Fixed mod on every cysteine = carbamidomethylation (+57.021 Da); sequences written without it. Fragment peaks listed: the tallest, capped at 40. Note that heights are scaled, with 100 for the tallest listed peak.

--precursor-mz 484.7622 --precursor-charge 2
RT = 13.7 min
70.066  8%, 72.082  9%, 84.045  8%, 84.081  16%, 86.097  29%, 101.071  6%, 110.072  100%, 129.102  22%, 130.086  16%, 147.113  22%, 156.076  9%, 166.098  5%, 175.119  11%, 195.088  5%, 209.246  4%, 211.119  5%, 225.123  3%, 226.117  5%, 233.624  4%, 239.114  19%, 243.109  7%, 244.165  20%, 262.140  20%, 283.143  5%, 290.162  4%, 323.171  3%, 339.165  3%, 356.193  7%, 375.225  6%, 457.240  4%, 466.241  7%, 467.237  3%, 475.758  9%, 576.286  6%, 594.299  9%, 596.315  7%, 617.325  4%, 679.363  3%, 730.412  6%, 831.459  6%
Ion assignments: 110.072 (imm. H), 86.097 (imm. L/I), 129.102 (y1-H2O), 147.113 (y1), 262.140 (y2), 239.114 (b2), 84.081 (imm. K-NH3), 130.086 (y1-NH3), 594.299 (b5), 475.758 (parent-H2O^2), 84.045 (imm. Q-NH3), 243.109 (internal-NQ), 356.193 (internal-LNQ), 466.241 (b4), 101.071 (imm. Q), 831.459 (y7), 576.286 (b5-H2O), 730.412 (y6), 375.225 (y3), 211.119 (a2), 457.240 (internal-TLNQ), 617.325 (y5), 233.624 (b4^2)
Rank 1: HTLNQIDK 0.99
Theoretical neutral mass: 967.5087 Da
Precursor error: +1.2 ppm
Bond coverage: 7 of 7
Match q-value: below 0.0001

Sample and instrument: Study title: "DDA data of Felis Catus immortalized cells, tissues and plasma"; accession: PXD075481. Species sampled: Felis catus. The sample: material: brain tissue; health: healthy. The proteins were cleaved with trypsin. Note that the data were acquired on Q Exactive HF with HCD fragmentation.